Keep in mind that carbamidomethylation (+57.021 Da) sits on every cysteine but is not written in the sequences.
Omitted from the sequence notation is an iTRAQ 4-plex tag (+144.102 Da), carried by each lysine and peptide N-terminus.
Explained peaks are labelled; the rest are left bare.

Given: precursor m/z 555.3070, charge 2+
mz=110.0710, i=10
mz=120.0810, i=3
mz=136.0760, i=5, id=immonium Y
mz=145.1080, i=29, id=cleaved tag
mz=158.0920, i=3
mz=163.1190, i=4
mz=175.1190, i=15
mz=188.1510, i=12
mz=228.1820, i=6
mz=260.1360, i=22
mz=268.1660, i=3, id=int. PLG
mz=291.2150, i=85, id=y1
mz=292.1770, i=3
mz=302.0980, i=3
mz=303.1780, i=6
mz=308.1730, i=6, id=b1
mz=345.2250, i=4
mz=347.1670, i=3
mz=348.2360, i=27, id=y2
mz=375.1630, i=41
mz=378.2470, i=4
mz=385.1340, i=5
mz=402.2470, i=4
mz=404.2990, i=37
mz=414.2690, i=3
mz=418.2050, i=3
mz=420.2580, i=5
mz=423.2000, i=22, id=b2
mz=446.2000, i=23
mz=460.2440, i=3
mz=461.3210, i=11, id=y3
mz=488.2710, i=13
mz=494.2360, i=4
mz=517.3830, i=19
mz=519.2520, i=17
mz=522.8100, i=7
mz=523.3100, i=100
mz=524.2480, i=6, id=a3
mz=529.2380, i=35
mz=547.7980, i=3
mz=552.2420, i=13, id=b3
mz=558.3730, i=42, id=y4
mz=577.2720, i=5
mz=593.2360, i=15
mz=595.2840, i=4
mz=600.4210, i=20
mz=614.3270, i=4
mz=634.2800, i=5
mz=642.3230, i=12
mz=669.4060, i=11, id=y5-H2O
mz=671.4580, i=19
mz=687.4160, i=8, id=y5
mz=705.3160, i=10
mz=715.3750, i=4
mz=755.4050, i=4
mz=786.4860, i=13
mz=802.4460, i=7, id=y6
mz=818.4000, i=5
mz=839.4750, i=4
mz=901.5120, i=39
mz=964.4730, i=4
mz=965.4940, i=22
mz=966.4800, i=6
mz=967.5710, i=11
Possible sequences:
1. YDEPLGK - 0.99
Theoretical neutral mass: 1108.6008 Da
Precursor error: -1.2 ppm
Matched intensity: 30%
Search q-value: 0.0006
Measured neutral mass: 1108.599 Da
Stretches of unproven order: none

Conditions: Species: Mus musculus. The sample: material: sperm; itraq mix: Cmtm4 knockout and wild type. Proteolysis was carried out with trypsin. The data come from Q Exactive.